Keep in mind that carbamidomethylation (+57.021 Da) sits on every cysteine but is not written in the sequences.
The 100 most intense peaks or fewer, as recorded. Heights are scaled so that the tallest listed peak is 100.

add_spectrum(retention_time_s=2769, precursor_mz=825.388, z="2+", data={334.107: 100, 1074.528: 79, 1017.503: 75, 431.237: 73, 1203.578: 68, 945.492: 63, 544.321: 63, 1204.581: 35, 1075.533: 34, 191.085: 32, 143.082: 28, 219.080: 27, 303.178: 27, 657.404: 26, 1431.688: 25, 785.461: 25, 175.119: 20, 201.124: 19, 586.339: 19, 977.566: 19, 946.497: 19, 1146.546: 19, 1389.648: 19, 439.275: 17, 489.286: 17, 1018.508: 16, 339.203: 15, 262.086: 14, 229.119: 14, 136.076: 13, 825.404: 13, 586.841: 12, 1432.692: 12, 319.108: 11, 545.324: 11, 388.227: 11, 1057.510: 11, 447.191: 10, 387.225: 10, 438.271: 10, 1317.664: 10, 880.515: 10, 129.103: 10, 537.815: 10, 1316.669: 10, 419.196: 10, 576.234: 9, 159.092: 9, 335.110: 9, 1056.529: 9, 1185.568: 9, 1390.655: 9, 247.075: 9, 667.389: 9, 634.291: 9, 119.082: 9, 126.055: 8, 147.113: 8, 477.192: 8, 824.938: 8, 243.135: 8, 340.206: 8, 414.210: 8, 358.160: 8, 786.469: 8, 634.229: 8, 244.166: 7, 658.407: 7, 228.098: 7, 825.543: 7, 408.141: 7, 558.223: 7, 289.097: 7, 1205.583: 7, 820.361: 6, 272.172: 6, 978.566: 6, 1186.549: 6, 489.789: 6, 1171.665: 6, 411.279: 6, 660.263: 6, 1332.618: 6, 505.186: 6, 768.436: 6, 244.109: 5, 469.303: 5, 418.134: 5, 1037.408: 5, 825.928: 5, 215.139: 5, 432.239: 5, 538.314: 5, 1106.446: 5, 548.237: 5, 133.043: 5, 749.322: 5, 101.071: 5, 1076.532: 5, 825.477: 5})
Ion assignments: 175.119 y1 +R, 303.178 y2 +Q, 431.237 y3 +Q, 544.321 y4 +I, 657.404 y5 +I, 785.461 y6 +Q, 945.492 y7 +C, 1074.528 y8 +E, 1203.578 y9 +E, 1316.669 y10 +L, 1431.688 y11 +D, 219.080 b2 +SM, 334.107 b3 +D, 447.191 b4 +L, 576.234 b5 +E, 1106.446 b9, 414.210 y3-NH3, 768.436 y6-NH3, 1056.529 y8-H2O, 1057.510 y8-NH3, 1185.568 y9-H2O, 1186.549 y9-NH3, 558.223 b5-H2O, 191.085 a2, 419.196 a4, 548.237 a5, 201.124 internal DL-CO, 215.139 internal LE-CO, 229.119 internal DL, 243.135 internal LE, 247.075 internal MD, 289.097 internal CQ, 358.160 internal DLE, 101.071 Q immonium, 133.043 C(cam) immonium, 335.110 b3 isotope, 432.239 y3 isotope, 545.324 y4 isotope, 658.407 y5 isotope, 786.469 y6 isotope, 946.497 y7 isotope, 1075.533 y8 isotope, 1076.532 y8 2nd isotope, 1204.581 y9 isotope, 1205.583 y9 2nd isotope, 1317.664 y10 isotope, 1432.692 y11 isotope
Proposed sequence: SMDLEECQIIQQR (confidence 0.99)
Molecular formula: C66H112N20O25S2
Backbone bonds with an ion: 11 of 12
Source protein: Spectrin beta chain (LOC116290061, A0A6P8HCV3)
Residues whose order the peaks leave open: S1-M2

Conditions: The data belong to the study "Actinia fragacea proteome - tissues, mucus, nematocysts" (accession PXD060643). Sampled organism(s): Actinia fragacea. Digestion enzyme: trypsin. Run on Q Exactive HF, fragmented with HCD.